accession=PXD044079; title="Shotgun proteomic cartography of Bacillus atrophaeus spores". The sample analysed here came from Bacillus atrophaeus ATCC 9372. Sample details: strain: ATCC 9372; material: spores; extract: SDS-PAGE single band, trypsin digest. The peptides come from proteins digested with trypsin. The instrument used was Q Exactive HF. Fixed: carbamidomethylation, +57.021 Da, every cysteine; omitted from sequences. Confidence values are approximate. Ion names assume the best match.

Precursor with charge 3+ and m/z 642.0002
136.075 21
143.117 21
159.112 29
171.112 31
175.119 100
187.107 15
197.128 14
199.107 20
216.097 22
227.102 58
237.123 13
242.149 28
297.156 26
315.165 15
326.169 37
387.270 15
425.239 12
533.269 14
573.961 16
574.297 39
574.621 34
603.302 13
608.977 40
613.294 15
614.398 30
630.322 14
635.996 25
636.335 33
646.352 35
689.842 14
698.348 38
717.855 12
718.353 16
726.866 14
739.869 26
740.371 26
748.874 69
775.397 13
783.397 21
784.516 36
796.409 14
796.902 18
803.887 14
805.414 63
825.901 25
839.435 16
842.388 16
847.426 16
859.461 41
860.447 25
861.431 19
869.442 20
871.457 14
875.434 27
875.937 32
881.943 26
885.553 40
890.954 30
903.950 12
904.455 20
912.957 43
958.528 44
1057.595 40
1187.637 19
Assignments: -
Putative peptide: no confident match
Observed mass: 1922.979 Da